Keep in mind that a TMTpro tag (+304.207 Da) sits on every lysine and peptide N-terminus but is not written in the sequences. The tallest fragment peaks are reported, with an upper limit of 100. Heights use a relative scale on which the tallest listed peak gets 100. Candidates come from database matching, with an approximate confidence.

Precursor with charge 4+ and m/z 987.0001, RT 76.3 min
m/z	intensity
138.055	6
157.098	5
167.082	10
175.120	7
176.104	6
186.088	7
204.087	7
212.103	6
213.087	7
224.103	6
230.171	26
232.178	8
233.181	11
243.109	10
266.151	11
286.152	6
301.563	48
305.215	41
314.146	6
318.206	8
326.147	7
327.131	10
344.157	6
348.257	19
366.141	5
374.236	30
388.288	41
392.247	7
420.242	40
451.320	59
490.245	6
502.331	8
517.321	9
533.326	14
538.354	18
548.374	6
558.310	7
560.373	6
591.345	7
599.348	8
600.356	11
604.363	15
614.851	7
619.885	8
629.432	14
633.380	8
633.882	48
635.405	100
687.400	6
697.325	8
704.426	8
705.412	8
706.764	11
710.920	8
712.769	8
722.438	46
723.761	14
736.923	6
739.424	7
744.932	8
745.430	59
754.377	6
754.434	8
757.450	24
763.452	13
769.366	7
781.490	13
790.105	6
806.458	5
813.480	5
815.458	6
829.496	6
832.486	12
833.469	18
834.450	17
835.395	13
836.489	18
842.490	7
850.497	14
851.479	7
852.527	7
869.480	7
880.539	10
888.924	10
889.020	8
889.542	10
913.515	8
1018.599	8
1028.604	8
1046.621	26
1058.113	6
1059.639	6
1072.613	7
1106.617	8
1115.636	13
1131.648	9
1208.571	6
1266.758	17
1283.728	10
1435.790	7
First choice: DIATEKPGS[Phospho]PVKS[Phospho]T[Phospho]PAS[Phospho]PVQSPSK (confidence 95%)
Modifications: phosphorylation on S9, phosphorylation on S13, phosphorylation on T14 and phosphorylation on S17; Molecular formula: C136[13C]28H278N32[15N]8O61P4; Precursor mass error: +4.5 ppm; Share of listed intensity explained: 48%; Bonds covered: 14 of 23; Protein's organism: Mus musculus
Fragment assignments:
mz,ion
305.215,cleaved tag
318.206,y3²⁺
392.247,a1
420.242,b1
451.320,y1
533.326,b2
538.354,y2
604.363,b3
629.432,internal PVK
633.882,b6²⁺
635.405,y3
687.400,b4-H2O
704.426,y4-H2O
705.412,b4
710.920,b8²⁺
722.438,y4
739.424,b12³⁺
745.430,b9-H3PO4²⁺
806.458,a5
832.486,y5-H2O
833.469,y5-NH3
834.450,b5
850.497,y5
1028.604,y7-H2O
1046.621,y7
1059.639,b12-H3PO4²⁺
1115.636,y8-H3PO4
1266.758,b6
1283.728,y10-H3PO4

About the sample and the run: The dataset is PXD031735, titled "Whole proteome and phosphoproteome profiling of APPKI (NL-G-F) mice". Source species: Mus musculus. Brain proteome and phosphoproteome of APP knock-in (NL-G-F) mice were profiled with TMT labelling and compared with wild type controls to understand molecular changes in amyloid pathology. Experimental condition: material: brain. Protease used: trypsin. Fragmentation: HCD; instrument: Q Exactive HF.